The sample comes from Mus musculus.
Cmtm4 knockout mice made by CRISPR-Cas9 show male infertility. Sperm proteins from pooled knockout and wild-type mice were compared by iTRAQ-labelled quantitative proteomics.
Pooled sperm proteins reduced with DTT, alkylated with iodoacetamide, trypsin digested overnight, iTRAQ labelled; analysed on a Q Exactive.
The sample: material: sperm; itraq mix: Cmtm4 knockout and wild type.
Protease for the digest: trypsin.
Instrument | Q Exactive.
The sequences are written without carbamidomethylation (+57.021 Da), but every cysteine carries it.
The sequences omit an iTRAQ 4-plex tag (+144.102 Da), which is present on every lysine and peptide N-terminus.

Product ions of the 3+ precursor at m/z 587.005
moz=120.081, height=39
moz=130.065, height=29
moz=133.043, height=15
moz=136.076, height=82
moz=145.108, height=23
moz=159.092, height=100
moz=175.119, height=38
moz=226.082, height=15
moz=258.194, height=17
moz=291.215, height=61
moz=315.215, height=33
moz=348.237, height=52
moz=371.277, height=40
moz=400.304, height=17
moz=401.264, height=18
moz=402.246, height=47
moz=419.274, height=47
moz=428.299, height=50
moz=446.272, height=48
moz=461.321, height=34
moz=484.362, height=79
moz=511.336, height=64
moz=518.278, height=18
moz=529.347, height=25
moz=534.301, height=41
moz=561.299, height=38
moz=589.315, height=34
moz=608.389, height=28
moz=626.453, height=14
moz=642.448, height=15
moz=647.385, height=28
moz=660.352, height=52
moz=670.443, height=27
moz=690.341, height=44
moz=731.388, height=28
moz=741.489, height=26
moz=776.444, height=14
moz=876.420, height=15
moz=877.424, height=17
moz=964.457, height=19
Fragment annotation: y1 +K at 291.215 | y2 +Q at 419.274 | y3 +D at 534.301 | y4 +L at 647.385 | b1 +L at 258.194 | b2 +L at 371.277 | b3 +L at 484.362 | b4 +W at 670.443 | y2-H2O at 401.264 | y2-NH3 at 402.246 | a4 at 642.448 | immonium W at 159.092 | cleaved tag at 145.108
Proposed peptide: LLLWAQNELDQK - 0.99
Elemental formula: C75[13C]6H131N19[15N]2O22
Calculated monoisotopic mass: 1757.9920 Da
Matched intensity: 38%
Cleavages seen: 8 of 11
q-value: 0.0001
Protein match: Glucose-induced degradation protein 8 homolog (Gid8, Q9D7M1)
Species: Mus musculus
Neutral mass: 1757.993 Da